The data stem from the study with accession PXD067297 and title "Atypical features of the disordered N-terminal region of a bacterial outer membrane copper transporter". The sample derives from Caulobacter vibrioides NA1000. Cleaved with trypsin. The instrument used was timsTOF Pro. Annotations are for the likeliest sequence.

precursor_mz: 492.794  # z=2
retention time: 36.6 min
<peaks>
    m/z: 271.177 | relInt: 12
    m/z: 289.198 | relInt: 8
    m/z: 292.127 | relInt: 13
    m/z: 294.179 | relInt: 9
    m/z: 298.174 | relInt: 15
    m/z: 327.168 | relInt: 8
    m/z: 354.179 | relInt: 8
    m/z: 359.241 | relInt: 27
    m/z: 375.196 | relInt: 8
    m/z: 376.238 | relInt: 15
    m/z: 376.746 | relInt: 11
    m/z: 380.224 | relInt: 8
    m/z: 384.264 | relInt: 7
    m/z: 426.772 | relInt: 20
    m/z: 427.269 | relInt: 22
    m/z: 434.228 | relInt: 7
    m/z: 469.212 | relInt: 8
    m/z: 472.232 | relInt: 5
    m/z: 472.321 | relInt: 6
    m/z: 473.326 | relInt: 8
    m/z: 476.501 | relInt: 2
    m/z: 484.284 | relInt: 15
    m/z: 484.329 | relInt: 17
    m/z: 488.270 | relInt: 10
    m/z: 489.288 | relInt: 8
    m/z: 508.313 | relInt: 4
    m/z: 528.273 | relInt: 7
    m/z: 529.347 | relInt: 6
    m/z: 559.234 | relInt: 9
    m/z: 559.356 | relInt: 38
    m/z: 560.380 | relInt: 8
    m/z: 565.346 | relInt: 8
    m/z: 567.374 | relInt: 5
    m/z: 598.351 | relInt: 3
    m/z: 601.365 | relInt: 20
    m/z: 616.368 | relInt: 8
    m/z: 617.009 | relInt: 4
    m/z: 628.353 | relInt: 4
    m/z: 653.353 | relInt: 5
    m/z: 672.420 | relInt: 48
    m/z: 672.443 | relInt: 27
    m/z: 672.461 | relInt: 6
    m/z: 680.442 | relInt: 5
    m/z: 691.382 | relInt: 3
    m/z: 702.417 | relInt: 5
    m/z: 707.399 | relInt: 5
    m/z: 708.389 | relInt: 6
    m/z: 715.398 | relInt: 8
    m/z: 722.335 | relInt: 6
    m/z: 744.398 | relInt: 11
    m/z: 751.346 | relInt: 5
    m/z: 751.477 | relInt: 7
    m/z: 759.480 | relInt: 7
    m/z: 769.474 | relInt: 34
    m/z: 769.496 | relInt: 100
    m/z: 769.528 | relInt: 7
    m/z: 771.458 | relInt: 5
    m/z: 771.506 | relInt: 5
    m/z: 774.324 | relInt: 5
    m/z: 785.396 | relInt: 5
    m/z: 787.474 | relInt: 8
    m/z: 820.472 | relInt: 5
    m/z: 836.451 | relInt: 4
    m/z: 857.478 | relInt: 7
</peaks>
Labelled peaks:
359.241: y3 +ALR
472.321: y4 +I
559.356: y5 +S
672.443: y6 +L
769.496: y7 +P
271.177: y2-NH3
751.477: y7-H2O
426.772: y8-H2O++
484.284: prec-NH3++
298.174: PLS internal
Top hit: GGTPLSIALR, very high, 99%
Elemental formula: C43H77N13O13 | Share of listed intensity explained: 36% | Bond coverage: 5 of 9 | From protein: Acetyl-CoA acetyltransferase (CCNA_01499, A0A0H3C9J3) | Location: 66-75 | Species: Caulobacter vibrioides | Stretches of unproven order: G1-T3, A8-R10